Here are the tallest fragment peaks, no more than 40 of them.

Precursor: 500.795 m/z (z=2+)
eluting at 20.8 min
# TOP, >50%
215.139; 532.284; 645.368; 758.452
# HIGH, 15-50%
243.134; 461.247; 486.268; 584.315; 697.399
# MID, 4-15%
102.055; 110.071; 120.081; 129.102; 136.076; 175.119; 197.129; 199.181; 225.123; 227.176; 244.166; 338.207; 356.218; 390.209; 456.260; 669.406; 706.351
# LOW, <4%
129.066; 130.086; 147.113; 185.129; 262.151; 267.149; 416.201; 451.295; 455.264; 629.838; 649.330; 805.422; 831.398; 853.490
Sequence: EILLAAQSR, 99%
Backbone bonds with an ion: 7 of 8
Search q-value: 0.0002
Taxon: Akkermansia muciniphila
Observed mass: 999.575 Da
Order taken from the database: E1-I2
Explained peaks: y5 532.284 | y6 645.368 | y7 758.452 | a2 215.139 | y4 461.247 | b2 243.134 | b3 356.218 | b3-H2O 338.207 | internal IL-CO 199.181 | y3 390.209 | b2-H2O 225.123 | internal IL 227.176 | y1 175.119 | a1 102.055 | b4-H2O 451.295 | y2 262.151 | internal LA 185.129

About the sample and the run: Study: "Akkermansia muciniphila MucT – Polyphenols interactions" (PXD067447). The sample comes from Akkermansia muciniphila ATCC BAA-835. Experimental condition: strain: MucT (ATCC BAA-835); material: cells; medium: basal medium; treatment: vehicle control; time: 12 h. Digestion: trypsin. Fragment spectra were generated by HCD and measured on Orbitrap Exploris 480.